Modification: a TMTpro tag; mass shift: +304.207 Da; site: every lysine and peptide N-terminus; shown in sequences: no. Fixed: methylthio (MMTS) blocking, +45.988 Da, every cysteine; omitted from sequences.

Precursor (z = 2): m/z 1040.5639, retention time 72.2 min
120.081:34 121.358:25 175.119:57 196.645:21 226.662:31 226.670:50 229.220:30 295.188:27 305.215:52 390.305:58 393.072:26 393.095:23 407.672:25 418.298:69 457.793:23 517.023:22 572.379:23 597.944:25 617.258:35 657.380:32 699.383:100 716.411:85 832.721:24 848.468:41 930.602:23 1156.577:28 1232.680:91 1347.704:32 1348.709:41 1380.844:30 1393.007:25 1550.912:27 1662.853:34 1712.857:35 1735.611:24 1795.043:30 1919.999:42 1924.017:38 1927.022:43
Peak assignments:
175.119,y1
716.411,y6
1232.680,y10
1347.704,y11
1662.853,y14
418.298,b1
848.468,b5
699.383,y6-NH3
390.305,a1
120.081,imm(F)
305.215,cleaved tag
1348.709,y11 isotope
Call: LSLDDFQLQPPVTFR
Estimated probability: 0.80

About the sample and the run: Origin (species): Homo sapiens. The sample: strain: LNCaP; material: nuclear lysate. The protease used was trypsin. Acquisition details: instrument Orbitrap Exploris 480, fragmentation HCD.